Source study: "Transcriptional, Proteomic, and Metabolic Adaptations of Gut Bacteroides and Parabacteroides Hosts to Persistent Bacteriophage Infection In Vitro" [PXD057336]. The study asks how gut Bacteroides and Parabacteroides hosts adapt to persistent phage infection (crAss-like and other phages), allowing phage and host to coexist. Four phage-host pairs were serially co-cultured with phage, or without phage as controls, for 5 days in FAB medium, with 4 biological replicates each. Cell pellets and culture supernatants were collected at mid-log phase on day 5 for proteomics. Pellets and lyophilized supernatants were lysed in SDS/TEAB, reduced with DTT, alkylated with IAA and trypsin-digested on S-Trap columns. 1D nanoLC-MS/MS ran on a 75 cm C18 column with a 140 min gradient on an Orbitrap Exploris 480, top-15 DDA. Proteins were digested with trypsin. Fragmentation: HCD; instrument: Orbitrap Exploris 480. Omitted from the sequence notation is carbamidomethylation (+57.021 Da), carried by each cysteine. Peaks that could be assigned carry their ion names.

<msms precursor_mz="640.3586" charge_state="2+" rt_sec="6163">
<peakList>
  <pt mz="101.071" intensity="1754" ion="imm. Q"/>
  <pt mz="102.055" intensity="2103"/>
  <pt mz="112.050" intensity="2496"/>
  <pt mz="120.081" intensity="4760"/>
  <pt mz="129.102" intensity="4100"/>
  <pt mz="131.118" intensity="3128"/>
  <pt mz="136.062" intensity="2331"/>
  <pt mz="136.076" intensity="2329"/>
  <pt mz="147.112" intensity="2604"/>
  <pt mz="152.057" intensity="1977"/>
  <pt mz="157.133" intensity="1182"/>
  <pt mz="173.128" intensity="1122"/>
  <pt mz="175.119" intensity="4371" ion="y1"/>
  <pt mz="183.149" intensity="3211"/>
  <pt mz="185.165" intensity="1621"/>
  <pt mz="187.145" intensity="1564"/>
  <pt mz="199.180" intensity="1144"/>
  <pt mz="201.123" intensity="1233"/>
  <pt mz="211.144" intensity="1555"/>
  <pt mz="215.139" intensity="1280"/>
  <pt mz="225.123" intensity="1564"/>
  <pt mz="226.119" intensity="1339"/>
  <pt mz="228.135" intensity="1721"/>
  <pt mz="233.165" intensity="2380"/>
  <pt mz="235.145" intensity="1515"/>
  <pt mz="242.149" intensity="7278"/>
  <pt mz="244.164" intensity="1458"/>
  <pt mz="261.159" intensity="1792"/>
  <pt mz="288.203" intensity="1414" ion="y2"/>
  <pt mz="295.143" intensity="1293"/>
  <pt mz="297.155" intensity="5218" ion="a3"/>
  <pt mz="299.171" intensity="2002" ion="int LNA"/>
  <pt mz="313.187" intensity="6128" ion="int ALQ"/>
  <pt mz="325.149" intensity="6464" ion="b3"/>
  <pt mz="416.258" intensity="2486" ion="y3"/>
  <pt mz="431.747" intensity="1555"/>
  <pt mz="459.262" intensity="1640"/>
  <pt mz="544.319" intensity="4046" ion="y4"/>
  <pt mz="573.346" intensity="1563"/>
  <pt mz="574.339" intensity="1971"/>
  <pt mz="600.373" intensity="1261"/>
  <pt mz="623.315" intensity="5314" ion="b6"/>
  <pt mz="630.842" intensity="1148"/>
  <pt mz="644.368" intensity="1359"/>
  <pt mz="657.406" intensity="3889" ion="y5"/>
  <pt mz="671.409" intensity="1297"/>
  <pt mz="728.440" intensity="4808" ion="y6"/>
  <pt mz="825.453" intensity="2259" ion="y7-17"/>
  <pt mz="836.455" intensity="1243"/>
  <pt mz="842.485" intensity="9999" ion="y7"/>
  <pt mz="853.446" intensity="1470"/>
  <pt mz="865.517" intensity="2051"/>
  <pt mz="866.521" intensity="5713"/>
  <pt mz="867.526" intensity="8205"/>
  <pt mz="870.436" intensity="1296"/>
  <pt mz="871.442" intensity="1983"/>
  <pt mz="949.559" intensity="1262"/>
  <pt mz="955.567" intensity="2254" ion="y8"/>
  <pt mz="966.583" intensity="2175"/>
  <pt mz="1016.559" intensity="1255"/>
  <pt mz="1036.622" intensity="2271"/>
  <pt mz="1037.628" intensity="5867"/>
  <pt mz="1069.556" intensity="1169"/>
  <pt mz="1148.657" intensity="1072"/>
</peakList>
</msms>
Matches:
1) (pyro)-QNVLNALQQIR [0.99]
PTMs: cyclisation to pyroglutamate on the N-terminus
Precursor error: -1.4 ppm
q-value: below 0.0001
Neutral mass: 1278.703 Da